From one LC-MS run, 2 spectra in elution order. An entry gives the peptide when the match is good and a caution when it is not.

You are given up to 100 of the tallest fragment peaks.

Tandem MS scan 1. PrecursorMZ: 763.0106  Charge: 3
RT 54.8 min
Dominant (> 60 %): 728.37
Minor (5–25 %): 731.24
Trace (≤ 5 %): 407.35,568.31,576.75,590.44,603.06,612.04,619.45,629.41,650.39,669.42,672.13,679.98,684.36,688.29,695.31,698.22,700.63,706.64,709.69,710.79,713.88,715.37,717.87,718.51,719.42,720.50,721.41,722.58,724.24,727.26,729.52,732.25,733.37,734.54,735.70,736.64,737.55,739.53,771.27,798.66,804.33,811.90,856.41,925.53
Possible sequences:
  TIQGSIEYSC[Carbamidomethyl]PASNEC[Carbamidomethyl]EITK, 0.50
Observed mass: 2286.010 Da
Peak annotations: none made

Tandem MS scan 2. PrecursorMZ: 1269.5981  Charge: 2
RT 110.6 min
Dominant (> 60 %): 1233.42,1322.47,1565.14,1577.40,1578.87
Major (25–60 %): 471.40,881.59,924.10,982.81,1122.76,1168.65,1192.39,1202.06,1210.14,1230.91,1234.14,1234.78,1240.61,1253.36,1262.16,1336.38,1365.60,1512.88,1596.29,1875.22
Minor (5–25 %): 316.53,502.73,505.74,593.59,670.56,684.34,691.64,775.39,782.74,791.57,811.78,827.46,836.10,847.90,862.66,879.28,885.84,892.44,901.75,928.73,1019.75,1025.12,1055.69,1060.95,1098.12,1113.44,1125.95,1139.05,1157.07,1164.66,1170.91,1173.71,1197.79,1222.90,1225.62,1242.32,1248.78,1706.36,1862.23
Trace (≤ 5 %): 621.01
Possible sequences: unidentified
Observed mass: 2537.182 Da

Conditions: The sample material stems from Homo sapiens. Sample details: strain: 38HK (HPV38 E6/E7-transformed keratinocytes); material: nuclear protein extract; extract: tandem affinity purification (IgG then calmodulin). Proteolytic enzyme: trypsin. Instrument: LTQ Orbitrap Elite (fragmentation by CID). Fragments were measured at unit resolution, so match them within 0.5 m/z.